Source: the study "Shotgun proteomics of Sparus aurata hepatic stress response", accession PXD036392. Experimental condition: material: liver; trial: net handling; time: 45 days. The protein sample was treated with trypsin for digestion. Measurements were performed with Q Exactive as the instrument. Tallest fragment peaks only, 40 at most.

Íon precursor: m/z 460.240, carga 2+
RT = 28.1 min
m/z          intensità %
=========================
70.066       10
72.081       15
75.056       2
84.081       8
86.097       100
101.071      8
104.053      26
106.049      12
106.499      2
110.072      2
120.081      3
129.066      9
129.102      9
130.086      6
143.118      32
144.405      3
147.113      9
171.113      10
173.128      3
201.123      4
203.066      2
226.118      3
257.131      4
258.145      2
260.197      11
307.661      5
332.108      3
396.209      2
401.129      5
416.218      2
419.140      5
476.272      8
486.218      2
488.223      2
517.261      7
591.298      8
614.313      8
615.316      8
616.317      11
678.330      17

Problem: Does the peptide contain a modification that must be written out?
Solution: The answer is no.

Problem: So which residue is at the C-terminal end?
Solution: K, lysine.

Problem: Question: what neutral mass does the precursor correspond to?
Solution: The value is 918.465 Da, the product of (m/z − 1.00728) and 2.

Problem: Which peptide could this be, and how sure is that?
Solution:
* AGLSDSEIK (99%)

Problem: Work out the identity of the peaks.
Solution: 84.081 is imm. K-NH3, 86.097 is imm. L/I, 101.071 is a2, 129.066 is b2, 129.102 is y1-H2O, 130.086 is y1-NH3, 143.118 is int. GL-CO, 147.113 is y1, 171.113 is int. GL, 173.128 is int. LS-CO, 201.123 is int. LS, 203.066 is int. SD, 258.145 is int. GLS, 260.197 is y2, 332.108 is int. DSE, 396.209 is y7 2+, 419.140 is int. SDSE, 476.272 is y4, 591.298 is y5, 678.330 is y6

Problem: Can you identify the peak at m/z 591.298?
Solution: The peak at m/z 591.298 is assigned to y5, which represents the last 5 residues (DSEIK), charge 1+.

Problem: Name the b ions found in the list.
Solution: b2.

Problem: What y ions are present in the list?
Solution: y1, y2, y4, y5, y6 and y7.

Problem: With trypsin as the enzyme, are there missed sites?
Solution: None present.